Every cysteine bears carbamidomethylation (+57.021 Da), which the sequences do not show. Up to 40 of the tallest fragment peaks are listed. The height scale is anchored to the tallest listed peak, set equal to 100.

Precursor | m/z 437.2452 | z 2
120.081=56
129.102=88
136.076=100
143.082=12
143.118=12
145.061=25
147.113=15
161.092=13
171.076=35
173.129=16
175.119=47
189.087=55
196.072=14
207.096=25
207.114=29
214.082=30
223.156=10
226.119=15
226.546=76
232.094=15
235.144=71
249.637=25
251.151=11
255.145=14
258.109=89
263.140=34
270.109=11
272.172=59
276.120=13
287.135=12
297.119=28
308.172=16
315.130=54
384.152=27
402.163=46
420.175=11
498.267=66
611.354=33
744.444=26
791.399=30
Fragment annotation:
* 175.12 = y1 +R
* 272.17 = y2 +P
* 498.27 = y4 +PE
* 249.64 = y4^2
* 611.35 = y5 +I
* 263.14 = b2 +YV
* 255.15 = y2-17
* 235.14 = a2
* 136.08 = imm. Y
Peptide candidates:
1. YVIPEPR	0.90
Mods: none | Chemical formula: C41H64N10O11 | Monoisotopic mass: 872.4756 Da | Bond coverage: 4 of 6 | From protein: Aspartate 1-decarboxylase (panD, H9UDJ1) | Location: 58-64 | Taxon: Fervidobacterium pennivorans

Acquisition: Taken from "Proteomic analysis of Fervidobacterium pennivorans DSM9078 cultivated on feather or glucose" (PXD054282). Biological source: Fervidobacterium pennivorans DSM 9078. Sample details: strain: DSM 9078; genome: CP003260. Enzyme used for proteolysis: trypsin. Mass spectrometer: Orbitrap Exploris 480.